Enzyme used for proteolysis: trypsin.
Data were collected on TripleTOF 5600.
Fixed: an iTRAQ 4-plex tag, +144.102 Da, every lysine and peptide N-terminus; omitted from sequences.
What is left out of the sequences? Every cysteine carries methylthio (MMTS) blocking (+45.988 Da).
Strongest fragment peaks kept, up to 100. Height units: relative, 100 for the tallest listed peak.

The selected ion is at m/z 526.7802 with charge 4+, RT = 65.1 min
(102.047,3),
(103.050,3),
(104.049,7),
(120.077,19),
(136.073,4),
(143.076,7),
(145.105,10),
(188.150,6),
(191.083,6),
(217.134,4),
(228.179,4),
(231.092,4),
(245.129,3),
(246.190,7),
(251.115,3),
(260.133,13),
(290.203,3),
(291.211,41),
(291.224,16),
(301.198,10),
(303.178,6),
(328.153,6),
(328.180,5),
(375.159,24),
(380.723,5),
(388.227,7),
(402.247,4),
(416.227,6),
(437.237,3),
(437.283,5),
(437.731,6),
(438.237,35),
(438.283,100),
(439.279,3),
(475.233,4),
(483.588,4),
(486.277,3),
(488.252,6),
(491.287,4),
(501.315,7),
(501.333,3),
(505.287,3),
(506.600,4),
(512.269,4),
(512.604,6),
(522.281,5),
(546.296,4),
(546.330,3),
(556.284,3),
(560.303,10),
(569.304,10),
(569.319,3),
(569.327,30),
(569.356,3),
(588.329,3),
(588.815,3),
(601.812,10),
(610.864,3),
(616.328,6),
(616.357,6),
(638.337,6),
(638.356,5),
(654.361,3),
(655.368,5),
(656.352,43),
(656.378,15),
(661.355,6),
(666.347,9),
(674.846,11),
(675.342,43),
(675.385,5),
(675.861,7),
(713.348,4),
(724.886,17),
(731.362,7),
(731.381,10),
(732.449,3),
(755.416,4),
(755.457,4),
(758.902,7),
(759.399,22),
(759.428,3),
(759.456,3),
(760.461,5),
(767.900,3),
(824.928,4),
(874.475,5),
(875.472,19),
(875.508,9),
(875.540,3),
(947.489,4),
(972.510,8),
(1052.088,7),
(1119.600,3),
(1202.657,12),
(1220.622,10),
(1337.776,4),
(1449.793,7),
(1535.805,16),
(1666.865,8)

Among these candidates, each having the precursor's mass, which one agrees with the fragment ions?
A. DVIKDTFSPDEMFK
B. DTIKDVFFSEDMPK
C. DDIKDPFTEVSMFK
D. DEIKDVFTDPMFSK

DDIKDPFTEVSMFK (C). Compare the matched b and y ions: 5 for A, 2 for B, 18 for C and 4 for D.

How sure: 99%
Assignments:
217.134: int PF-CO
245.129: int PF
260.133: b1
291.211: y1
375.159: b2
380.723: b4++
388.227: int KD
438.237: b5++
438.283: y2
488.252: b3
501.315: int DIK
522.281: precursor-H2O++++
560.303: b7++
569.327: y3
601.812: b8-H2O++
638.337: y4-H2O
656.352: y4
666.347: b9-H2O++
675.342: b9++
724.886: b10++
755.416: y5
759.399: b11-H2O++
875.472: b5
972.510: b6
1119.600: b7
1220.622: b8
1535.805: b11